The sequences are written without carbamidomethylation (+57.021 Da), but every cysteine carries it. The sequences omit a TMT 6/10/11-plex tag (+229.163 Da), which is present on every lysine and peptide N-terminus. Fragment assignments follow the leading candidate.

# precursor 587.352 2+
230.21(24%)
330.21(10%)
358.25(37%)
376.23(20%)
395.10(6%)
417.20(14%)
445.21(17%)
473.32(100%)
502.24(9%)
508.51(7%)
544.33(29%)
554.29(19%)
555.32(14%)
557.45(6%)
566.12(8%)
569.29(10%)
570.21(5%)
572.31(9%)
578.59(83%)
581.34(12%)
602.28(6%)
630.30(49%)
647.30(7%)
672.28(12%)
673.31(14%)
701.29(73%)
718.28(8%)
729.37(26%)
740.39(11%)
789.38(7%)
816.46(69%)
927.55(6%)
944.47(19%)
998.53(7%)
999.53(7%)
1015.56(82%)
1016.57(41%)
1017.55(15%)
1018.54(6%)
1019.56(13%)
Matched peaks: 376.23 y1, 473.32 y2, 544.33 y3, 672.28 y4, 729.37 y5, 816.46 y6, 445.21 b2, 502.24 b3, 630.30 b4, 701.29 b5, 330.21 a1, 417.20 a2, 602.28 a4, 673.31 a5, 358.25 b1 or y1-18, 578.59 parent-18^2
ID: QSGQAPK (0.99)
Modifications: only the fixed ones | Monoisotopic mass: 1172.6919 Da | Explained intensity: 62% | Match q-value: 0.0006 | Observed mass: 1172.689 Da | Order taken from the database: none

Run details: Taxon: Rattus norvegicus. Sample details: strain: Han Wistar (RjHan:WI); time: 12 weeks on diet; diet: CDAA and CSAA animals mixed in one TMT plex. The peptides result from digestion with trypsin. MS/MS on Orbitrap Fusion Lumos, fragmentation by CID. Expect fragment mass errors of up to 0.5 m/z.